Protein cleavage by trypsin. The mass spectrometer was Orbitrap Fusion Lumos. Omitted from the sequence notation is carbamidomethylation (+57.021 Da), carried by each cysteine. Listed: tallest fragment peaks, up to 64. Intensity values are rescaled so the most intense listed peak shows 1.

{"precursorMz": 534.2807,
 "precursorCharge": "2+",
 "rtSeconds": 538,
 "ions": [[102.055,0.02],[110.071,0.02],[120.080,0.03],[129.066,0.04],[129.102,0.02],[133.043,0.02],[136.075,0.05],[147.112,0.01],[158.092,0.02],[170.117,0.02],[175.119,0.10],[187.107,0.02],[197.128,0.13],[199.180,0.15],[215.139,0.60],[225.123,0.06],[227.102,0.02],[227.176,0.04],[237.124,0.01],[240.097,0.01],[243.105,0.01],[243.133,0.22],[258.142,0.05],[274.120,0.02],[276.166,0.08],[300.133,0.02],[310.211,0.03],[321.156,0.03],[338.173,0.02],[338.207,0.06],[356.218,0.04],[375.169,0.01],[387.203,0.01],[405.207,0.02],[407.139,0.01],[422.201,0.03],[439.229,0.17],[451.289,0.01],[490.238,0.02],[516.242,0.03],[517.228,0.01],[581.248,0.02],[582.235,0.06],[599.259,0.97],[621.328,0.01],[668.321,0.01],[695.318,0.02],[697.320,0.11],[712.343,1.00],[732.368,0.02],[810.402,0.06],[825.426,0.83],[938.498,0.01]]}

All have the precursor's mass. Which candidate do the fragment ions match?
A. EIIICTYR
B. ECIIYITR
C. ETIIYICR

The answer is A. Per candidate, the matched b and y ions number 8 for A, 4 for B and 2 for C.

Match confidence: 0.99
Assigned peaks: 102.055: a1, 133.043: immonium C(cam), 136.075: immonium Y, 158.092: y1-NH3, 175.119: y1, 199.180: internal II-CO, 215.139: a2, 225.123: b2-H2O, 227.176: internal II, 243.133: b2, 274.120: internal IC, 300.133: y4++, 321.156: y2-NH3, 338.207: b3-H2O, 356.218: b3, 375.169: internal ICT, 387.203: internal IIC, 422.201: y3-NH3, 439.229: y3, 451.289: b4-H2O, 581.248: y4-H2O, 582.235: y4-NH3, 599.259: y4, 695.318: y5-NH3, 712.343: y5, 825.426: y6